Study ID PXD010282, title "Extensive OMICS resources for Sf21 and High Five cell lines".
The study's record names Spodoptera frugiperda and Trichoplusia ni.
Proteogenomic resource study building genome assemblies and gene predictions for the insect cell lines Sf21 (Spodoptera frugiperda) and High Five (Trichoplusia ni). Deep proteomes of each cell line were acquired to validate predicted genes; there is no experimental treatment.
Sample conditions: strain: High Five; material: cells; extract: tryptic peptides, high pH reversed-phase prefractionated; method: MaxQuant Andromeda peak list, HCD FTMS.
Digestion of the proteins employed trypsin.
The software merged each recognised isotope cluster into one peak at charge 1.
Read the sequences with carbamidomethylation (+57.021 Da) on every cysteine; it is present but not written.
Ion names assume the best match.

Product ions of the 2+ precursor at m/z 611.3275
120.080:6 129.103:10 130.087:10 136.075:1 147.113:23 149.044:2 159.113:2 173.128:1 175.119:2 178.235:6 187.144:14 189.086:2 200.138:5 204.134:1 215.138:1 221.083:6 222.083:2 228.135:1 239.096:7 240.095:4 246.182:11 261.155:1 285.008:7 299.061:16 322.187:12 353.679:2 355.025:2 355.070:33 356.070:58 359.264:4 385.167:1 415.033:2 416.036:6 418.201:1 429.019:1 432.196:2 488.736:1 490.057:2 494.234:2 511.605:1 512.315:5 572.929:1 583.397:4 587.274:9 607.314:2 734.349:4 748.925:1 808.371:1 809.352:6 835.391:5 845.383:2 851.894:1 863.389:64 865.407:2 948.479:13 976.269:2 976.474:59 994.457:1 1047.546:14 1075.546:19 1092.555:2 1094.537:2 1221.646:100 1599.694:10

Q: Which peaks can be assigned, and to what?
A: 147.113 y1 | 246.182 y2 | 359.264 y3 | 587.274 b5 | 734.349 b6 | 863.389 b7 | 432.196 b7(2+) | 976.474 b8 | 488.736 b8(2+) | 1075.546 b9 | 129.103 y1-18 | 130.087 y1-17 | 845.383 b7-18 | 173.128 a2 | 835.391 a7 | 948.479 a8 | 1047.546 a9 | 1221.646 precursor | 120.080 immonium F

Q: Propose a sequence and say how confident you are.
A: LSRDDFELVK (confidence 95%)

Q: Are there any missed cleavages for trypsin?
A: The chain stayed uncut after R3, which makes 1.

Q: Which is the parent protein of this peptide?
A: non-specific serine/threonine protein kinase (LOC118276640, A0A9R0DZ51, Spodoptera frugiperda), residues 102 to 111; number of other genes with the same peptide: 2.